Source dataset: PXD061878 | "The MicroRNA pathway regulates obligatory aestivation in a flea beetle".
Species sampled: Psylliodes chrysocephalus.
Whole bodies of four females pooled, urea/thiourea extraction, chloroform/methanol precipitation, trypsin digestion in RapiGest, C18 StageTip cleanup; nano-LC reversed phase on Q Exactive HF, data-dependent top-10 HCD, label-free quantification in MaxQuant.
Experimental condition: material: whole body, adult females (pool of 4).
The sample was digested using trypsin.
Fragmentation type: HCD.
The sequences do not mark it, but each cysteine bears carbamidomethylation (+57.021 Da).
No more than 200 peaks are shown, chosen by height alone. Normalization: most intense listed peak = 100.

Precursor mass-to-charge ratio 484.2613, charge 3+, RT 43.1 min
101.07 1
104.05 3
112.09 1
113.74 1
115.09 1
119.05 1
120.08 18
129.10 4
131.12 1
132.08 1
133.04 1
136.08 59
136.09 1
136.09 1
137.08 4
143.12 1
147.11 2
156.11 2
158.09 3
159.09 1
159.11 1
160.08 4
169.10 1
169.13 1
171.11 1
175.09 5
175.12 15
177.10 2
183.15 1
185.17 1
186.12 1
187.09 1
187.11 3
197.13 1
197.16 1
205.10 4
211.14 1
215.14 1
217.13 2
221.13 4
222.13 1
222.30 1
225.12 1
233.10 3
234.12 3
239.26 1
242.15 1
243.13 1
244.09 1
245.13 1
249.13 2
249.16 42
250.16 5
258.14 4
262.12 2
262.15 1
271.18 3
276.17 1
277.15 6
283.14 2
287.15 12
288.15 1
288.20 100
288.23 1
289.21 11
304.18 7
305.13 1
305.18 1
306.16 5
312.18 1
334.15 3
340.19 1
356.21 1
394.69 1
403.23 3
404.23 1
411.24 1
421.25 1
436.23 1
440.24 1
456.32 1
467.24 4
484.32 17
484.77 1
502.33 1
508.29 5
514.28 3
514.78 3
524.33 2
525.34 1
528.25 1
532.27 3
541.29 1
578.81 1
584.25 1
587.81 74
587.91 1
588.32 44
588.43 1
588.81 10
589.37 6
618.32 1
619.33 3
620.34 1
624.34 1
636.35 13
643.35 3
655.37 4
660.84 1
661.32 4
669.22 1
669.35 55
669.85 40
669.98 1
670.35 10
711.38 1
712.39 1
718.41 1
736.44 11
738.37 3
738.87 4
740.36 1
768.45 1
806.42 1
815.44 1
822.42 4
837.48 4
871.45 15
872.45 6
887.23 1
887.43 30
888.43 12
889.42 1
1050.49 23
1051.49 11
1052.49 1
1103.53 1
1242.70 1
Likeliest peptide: LYFRPLEEDLR
Assignment confidence: very high, 99%
Close rivals: none
PTMs: none
Elemental formula: C67H103N17O19
Backbone bonds with an ion: 9 of 10
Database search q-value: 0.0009
Observed mass: 1449.762 Da
Residues whose order the peaks leave open: P5-L6
Marked peaks: 112.09 imm R-17, 120.08 imm F, 136.08 imm Y, 137.08 imm Y iso1, 158.09 y1-17, 175.12 y1, 183.15 internal-PL-28, 211.14 internal-PL, 215.14 internal-LE-28, 225.12 internal-LE-18, 243.13 internal-LE, 249.16 a2, 250.16 a2 iso1, 271.18 y2-17, 277.15 b2, 288.20 y2, 289.21 y2 iso1, 304.18 internal-FR, 305.18 internal-FR iso1, 340.19 internal-PLE, 403.23 y3, 404.23 y3 iso1, 436.23 y7(2+), 467.24 internal-YFR, 514.28 y8(2+), 514.78 y8(2+) iso1, 532.27 y4, 578.81 y9-18(2+), 587.81 y9(2+), 588.32 y9(2+) iso1, 588.81 y9(2+) iso2, 661.32 y5, 669.35 y10(2+), 669.85 y10(2+) iso1, 670.35 y10(2+) iso2, 871.45 y7, 872.45 y7 iso1